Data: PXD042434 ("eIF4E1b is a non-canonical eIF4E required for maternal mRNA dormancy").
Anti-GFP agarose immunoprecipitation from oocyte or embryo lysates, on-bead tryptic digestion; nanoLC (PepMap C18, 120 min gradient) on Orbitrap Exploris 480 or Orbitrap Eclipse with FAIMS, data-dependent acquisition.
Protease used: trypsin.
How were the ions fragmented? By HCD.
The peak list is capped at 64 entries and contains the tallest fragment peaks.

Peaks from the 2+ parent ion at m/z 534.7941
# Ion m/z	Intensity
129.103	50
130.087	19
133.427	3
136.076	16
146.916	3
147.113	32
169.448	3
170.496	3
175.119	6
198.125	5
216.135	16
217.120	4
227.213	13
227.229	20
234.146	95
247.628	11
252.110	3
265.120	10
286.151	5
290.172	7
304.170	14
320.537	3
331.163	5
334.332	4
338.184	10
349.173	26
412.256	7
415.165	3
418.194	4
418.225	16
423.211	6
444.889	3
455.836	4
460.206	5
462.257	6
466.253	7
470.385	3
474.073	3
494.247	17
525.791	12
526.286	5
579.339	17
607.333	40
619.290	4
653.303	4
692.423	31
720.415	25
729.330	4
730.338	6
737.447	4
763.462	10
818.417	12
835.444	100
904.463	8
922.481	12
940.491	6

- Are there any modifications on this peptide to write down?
  None to report.

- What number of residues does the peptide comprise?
  Residues: 9.

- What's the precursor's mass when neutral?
  The calculation (m/z − 1.00728) × 2 returns 1067.574 Da.

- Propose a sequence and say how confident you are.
  REHALIDSK
Assignment confidence: confident, 99%

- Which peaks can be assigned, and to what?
  147.11 y1 +K | 234.15 y2 +S | 349.17 y3 +D | 462.26 y4 +I | 286.15 b2 +RE | 423.21 b3 +H | 494.25 b4 +A | 247.63 b4 2+ | 607.33 b5 +L | 304.17 b5 2+ | 720.42 b6 +I | 835.44 b7 +D | 418.23 b7 2+ | 922.48 b8 +S | 129.10 y1-H2O | 130.09 y1-NH3 | 216.14 y2-H2O | 217.12 y2-NH3 | 331.16 y3-H2O | 818.42 b7-NH3 | 904.46 b8-H2O | 466.25 a4 | 579.34 a5 | 692.42 a6 | 525.79 p-H2O 2+ | 526.29 p-NH3 2+

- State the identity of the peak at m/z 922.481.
  The signal at m/z 922.481 is annotated b8: the first 8 residues (REHALIDS), charge 1+.

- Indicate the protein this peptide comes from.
  NAD-dependent protein deacetylase sirtuin-2 (sirt2, Q7ZVK3), residues 344 to 352.